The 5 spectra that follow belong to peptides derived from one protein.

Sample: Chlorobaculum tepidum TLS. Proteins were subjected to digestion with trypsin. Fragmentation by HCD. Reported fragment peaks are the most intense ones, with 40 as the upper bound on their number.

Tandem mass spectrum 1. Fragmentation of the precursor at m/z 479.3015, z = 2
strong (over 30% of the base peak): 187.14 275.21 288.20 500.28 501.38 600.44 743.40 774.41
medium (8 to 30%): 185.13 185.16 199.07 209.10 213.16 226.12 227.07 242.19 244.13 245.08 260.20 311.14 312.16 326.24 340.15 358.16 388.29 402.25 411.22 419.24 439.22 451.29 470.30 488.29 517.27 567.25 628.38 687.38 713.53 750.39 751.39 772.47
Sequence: EDIVLLKK, probability 99%
Labelled peaks: 227.07: b2-H2O; 245.08: b2; 275.21: y2; 326.24: int(IVL); 340.15: b3-H2O; 358.16: b3; 388.29: y3; 439.22: b4-H2O; 470.30: prec-H2O^2; 501.38: y4; 600.44: y5; 713.53: y6
Probable second peptide in the scan: ALSGIDINR, charge 2, m/z 479.77; its peaks: 185.13: b2; 402.25: y3; 517.27: y4; 687.38: y6; 774.41: y7

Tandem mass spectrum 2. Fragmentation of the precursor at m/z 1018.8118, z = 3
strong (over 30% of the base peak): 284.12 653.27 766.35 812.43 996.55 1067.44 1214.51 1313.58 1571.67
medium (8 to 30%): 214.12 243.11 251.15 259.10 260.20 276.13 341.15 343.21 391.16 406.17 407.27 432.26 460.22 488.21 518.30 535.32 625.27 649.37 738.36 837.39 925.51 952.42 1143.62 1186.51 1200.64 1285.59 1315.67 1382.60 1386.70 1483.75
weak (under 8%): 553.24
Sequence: [-17.0265]-QEFGAHLADDFVSGNPADGFAIYNQFLK, probability 99%
Labelled peaks: 243.11: int(NQ); 251.15: int(HL); 259.10: int(SGN); 260.20: y2; 276.13: int(QF); 284.12: int(PAD); 341.15: int(PADG); 391.16: int(ADGF); 406.17: int(YNQ); 407.27: y3; 488.21: int(PADGF); 518.30: y4-NH3; 535.32: y4; 553.24: int(YNQF); 625.27: a6; 649.37: y5; 653.27: b6; 738.36: a7; 766.35: b7; 812.43: y6; 837.39: b8; 925.51: y7; 952.42: b9; 996.55: y8; 1067.44: b10; 1143.62: y9; 1186.51: a11; 1200.64: y10; 1214.51: b11; 1285.59: a12; 1313.58: b12; 1315.67: y11; 1382.60: b13-H2O; 1386.70: y12; 1483.75: y13; 1571.67: b15

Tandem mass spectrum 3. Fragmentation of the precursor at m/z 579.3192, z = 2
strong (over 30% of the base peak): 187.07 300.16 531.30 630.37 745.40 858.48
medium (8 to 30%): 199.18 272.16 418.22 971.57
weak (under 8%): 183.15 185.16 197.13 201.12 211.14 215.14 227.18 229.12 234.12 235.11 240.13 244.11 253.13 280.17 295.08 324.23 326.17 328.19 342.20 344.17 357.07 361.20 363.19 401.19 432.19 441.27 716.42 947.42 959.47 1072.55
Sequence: GEIIDVIGWR, probability 99%
Labelled peaks: 187.07: b2; 199.18: int(II-CO); 201.12: int(ID-CO); 227.18: int(II); 229.12: int(ID); 244.11: int(GW); 272.16: a3; 300.16: b3; 328.19: int(IDV); 342.20: int(IID); 344.17: y2-NH3; 361.20: y2; 401.19: y3-NH3; 418.22: y3; 441.27: int(IIDV); 531.30: y4; 630.37: y5; 745.40: y6; 858.48: y7; 971.57: y8

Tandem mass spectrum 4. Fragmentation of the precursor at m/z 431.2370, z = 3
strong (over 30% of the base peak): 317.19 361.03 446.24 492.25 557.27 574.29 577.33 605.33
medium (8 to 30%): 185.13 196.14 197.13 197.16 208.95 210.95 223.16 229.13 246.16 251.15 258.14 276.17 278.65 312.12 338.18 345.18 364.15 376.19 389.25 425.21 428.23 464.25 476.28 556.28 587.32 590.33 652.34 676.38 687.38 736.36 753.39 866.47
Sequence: KTDFILQEAAR, probability 99%
Labelled peaks: 229.13: y2-NH3; 246.16: y2; 278.65: y5-H2O^2; 317.19: y3; 345.18: b3; 364.15: int(TDF); 376.19: int(DFI); 428.23: y4-H2O; 446.24: y4; 464.25: a4; 492.25: b4; 556.28: y5-H2O; 557.27: y5-NH3; 574.29: y5; 577.33: a5; 587.32: b5-H2O; 605.33: b5; 687.38: y6
Probable second peptide in the scan: SSLHIYNSLTR, charge 3, m/z 430.90; its peaks: 276.17: y2; 389.25: y3; 425.21: b4; 476.28: y4; 590.33: y5; 753.39: y6; 866.47: y7

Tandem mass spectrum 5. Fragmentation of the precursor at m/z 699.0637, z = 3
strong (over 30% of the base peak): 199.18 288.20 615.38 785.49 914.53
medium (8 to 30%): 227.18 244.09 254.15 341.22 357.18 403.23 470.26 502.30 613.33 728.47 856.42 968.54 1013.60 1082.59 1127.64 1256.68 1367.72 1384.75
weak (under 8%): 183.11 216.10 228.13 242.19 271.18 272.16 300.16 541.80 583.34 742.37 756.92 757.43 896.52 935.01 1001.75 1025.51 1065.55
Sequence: IINELKQENVEGIIVDLR, probability 99%
Labelled peaks: 199.18: a2; 216.10: int(NE-CO); 227.18: b2; 228.13: int(IN); 242.19: int(LK); 244.09: int(NE); 271.18: y2-NH3; 288.20: y2; 300.16: int(EGI); 341.22: b3; 357.18: int(INE); 403.23: y3; 470.26: b4; 502.30: y4; 541.80: b9^2; 583.34: b5; 615.38: y5; 728.47: y6; 756.92: y13^2; 757.43: y13^2 M+1; 785.49: y7; 896.52: y8-H2O; 914.53: y8; 935.01: y16^2; 968.54: b8; 1013.60: y9; 1065.55: b9-NH3; 1082.59: b9; 1127.64: y10; 1256.68: y11; 1367.72: b12; 1384.75: y12

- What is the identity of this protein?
  Carboxyl-terminal protease (prc, Q8KDJ6).

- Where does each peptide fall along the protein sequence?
  QEFGAHLADDFVSGNPADGFAIYNQFLK (73-100), GEIIDVIGWR (272-281), IINELKQENVEGIIVDLR (373-390), EDIVLLKK (562-569), KTDFILQEAAR (633-643).

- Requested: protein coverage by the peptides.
  75 of the 675 residues, or 11%.